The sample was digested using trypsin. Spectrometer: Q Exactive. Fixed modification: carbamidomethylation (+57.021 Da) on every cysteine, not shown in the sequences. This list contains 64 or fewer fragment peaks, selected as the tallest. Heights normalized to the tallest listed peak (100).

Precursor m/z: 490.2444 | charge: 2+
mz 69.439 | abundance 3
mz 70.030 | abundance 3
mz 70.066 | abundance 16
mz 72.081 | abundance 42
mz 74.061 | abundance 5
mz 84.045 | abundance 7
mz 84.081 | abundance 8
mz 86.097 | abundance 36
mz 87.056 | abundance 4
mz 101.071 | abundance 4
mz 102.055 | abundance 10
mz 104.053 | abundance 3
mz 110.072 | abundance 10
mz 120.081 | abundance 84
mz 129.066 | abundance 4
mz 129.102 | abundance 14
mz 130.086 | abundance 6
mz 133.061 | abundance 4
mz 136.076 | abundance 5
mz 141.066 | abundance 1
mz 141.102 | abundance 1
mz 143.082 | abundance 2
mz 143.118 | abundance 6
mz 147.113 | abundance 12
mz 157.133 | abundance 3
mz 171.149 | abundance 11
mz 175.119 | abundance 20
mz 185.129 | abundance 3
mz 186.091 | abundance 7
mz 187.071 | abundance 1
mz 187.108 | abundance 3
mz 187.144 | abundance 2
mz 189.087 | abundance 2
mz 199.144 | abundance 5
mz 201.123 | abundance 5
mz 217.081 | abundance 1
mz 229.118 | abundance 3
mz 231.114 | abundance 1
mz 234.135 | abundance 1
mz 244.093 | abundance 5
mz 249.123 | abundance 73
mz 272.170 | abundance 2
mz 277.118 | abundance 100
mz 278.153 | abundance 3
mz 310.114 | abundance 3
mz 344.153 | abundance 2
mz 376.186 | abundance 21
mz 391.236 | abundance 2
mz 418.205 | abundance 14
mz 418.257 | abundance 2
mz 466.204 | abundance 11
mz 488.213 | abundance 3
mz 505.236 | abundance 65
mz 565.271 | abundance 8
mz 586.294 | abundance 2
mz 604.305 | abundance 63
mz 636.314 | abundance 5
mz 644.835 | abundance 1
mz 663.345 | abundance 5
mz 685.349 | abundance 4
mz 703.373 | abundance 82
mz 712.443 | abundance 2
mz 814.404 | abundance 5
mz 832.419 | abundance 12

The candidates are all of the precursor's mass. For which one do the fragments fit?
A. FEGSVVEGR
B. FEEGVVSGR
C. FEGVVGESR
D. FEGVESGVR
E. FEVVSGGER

It's E: FEVVSGGER. Ion types: b and y; matched: 4 for A, 4 for B, 4 for C, 4 for D and 8 for E.

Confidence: firm
Peak labels: 72.081 [imm V], 84.045 [imm E-H2O], 102.055 [imm E], 120.081 [imm F], 171.149 [internal VV-CO], 175.119 [y1], 187.071 [internal GE], 187.108 [internal VS], 199.144 [internal VV], 201.123 [internal EV-CO], 229.118 [internal EV], 244.093 [internal GGE], 249.123 [a2], 277.118 [b2], 344.153 [y3-NH3], 376.186 [b3], 418.205 [y4], 488.213 [y5-NH3], 505.236 [y5], 586.294 [y6-H2O], 604.305 [y6], 703.373 [y7], 814.404 [y8-H2O], 832.419 [y8]